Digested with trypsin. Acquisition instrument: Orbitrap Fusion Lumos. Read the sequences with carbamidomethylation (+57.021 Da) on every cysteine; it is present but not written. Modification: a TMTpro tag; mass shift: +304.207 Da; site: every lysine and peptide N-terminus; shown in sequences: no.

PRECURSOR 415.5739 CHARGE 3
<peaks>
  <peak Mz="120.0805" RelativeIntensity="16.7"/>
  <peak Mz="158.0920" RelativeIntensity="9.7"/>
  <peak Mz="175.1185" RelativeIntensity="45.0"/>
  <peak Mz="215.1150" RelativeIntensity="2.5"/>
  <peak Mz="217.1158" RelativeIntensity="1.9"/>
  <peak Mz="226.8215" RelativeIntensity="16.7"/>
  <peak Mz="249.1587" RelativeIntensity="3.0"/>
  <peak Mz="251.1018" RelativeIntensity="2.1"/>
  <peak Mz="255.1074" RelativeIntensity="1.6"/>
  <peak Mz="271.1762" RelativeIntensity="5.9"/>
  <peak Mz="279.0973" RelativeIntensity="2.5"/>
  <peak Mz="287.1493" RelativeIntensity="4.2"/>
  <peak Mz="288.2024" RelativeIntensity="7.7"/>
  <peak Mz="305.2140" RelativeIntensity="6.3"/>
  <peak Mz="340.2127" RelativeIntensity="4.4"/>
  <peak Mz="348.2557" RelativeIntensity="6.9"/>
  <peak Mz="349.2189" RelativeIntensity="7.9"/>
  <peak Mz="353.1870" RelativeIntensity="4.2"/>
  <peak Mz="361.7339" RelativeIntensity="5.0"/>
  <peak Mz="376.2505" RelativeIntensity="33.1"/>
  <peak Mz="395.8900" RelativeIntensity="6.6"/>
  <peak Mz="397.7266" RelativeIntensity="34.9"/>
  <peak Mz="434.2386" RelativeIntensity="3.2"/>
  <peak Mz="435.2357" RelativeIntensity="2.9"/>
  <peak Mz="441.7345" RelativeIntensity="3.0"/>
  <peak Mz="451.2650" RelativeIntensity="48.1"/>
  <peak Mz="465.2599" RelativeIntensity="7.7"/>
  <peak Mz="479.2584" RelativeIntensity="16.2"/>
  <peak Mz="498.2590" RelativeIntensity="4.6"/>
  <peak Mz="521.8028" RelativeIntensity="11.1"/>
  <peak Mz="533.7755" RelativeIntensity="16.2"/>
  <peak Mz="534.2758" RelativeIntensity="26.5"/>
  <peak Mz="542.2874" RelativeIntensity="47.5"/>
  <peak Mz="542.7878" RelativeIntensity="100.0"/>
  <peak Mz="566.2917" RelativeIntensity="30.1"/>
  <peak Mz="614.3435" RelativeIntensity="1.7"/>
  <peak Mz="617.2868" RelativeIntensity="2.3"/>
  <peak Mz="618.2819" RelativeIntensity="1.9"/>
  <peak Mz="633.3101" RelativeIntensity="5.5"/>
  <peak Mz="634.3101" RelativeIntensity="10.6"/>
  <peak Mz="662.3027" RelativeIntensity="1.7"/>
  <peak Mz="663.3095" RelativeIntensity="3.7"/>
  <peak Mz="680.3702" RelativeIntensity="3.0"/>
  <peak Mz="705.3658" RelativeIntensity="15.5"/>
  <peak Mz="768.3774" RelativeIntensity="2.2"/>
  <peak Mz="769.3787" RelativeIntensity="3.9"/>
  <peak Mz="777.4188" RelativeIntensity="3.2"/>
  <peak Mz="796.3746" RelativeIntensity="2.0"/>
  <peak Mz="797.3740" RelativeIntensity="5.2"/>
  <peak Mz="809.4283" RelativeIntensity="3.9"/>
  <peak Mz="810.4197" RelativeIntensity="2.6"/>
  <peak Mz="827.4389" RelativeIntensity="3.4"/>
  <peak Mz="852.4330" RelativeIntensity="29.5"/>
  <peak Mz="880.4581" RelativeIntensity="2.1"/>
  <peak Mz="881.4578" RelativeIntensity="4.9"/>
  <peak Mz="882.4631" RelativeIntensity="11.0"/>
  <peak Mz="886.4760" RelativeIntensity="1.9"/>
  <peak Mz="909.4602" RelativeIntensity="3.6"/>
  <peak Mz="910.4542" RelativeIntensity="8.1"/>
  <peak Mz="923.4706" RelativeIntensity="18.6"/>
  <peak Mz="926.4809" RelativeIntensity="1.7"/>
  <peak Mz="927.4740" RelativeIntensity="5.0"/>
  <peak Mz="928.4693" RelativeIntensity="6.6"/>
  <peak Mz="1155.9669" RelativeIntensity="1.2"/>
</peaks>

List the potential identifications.
1. AFRDYLR, secure

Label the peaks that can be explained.
F immonium	120.08
y1-NH3	158.09
y1	175.12
int(DY-CO)	251.10
y2-NH3	271.18
int(DY)	279.10
y2	288.20
whole tag	305.21
b3++	340.21
a1	348.26
y5-NH3++	353.19
b1	376.25
b4++	397.73
y3-NH3	434.24
y6++	435.24
y3	451.27
b5++	479.26
y4	566.29
y5-NH3	705.37
b4-NH3	777.42
y6-NH3	852.43

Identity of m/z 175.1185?
m/z 175.1185 is assigned as y1, that is, the last residue (R), charge 1+.

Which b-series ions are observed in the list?
b1, b3, b4 and b5.

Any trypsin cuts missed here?
The enzyme failed to cut after R3, giving a count of 1.